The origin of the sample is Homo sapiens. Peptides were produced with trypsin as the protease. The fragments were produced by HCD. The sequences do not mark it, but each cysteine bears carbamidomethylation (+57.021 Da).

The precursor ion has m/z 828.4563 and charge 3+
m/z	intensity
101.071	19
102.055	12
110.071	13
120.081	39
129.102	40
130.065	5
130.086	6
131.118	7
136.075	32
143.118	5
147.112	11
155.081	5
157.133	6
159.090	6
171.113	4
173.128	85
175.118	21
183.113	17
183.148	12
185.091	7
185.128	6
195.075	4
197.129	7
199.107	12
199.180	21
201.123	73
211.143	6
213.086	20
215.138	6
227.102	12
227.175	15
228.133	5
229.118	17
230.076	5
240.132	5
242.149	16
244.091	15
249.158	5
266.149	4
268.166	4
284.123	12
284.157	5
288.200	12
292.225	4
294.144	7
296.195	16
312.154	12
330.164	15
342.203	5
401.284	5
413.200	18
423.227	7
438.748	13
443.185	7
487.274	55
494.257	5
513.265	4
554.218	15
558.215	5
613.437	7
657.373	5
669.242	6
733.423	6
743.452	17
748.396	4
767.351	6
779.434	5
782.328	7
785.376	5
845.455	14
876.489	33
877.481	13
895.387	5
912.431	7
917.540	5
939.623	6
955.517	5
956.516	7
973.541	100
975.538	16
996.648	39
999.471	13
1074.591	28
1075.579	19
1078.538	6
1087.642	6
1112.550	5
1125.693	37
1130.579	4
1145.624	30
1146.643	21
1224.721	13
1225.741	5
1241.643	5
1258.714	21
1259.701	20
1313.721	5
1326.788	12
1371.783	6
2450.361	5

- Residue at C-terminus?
  K, that is, lysine.

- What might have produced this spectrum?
  1. LSIQDNNVDLILATPPFSRLEK [confident]

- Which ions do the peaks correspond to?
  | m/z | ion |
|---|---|
| 101.071 | imm Q |
| 102.055 | imm E |
| 120.081 | imm F |
| 129.102 | y(1)-H2O |
| 130.086 | y(1)-NH3 |
| 147.112 | y(1) |
| 157.133 | int(LA-CO) |
| 171.113 | int(TP-CO) |
| 173.128 | a(2) |
| 183.113 | b(2)-H2O |
| 185.128 | int(LA) |
| 199.107 | int(TP) |
| 199.180 | int(LI-CO) |
| 201.123 | b(2) |
| 227.175 | int(LI) |
| 229.118 | int(DL) |
| 230.076 | int(DN) |
| 242.149 | int(IQ) |
| 244.091 | int(QD) |
| 296.195 | b(3)-H2O |
| 342.203 | int(DLI) |
| 438.748 | y(7)²⁺ |
| 443.185 | int(DNNV) |
| 487.274 | y(8)²⁺ |
| 779.434 | y(6) |
| 785.376 | b(7) |
| 876.489 | y(7) |
| 955.517 | y(17)-NH3²⁺ |
| 956.516 | y(8)-NH3 |
| 973.541 | y(8) |
| 999.471 | b(9) |
| 1074.591 | y(9) |
| 1112.550 | b(10) |
| 1145.624 | y(10) |
| 1258.714 | y(11) |
| 1371.783 | y(12) |

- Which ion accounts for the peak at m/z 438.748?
  The peak at m/z 438.748 is the ion y(7)²⁺, which here means the last 7 residues (PFSRLEK), charge 2+.